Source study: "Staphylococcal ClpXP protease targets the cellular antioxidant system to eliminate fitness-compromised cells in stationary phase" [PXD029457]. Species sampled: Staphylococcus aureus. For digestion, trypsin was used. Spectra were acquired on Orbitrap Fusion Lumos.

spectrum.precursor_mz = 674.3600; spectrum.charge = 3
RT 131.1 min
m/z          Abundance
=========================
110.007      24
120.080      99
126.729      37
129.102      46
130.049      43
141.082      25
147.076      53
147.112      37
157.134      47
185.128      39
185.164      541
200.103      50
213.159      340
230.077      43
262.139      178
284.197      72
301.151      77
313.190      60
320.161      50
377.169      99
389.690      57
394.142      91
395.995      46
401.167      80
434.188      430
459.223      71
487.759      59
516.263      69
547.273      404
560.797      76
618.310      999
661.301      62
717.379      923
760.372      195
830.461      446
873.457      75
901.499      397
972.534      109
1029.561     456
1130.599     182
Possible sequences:
1. VIMDFATLTGAAIVALGDDK | 99%
Mods: none
Elemental formula: C90H149N21O29S
Theoretical neutral mass: 2020.0551 Da
Precursor error: +1.5 ppm
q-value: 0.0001
Measured neutral mass: 2020.058 Da
Cleavage: one end was not made by the enzyme
Peak identities:
mz,ion
120.08,imm F
129.10,y1-H2O
147.11,y1
157.13,internal AI-CO
185.13,internal AI
185.16,a2
200.10,internal GAA
213.16,b2
262.14,y2
284.20,internal AIV
301.15,internal TGAA
320.16,internal FAT
377.17,y3
394.14,internal MDF
401.17,internal LGDD
434.19,y4
459.22,b4
547.27,y5
618.31,y6
717.38,y7
760.37,b7-H2O
830.46,y8
873.46,b8-H2O
901.50,y9
972.53,y10
1029.56,y11
1130.60,y12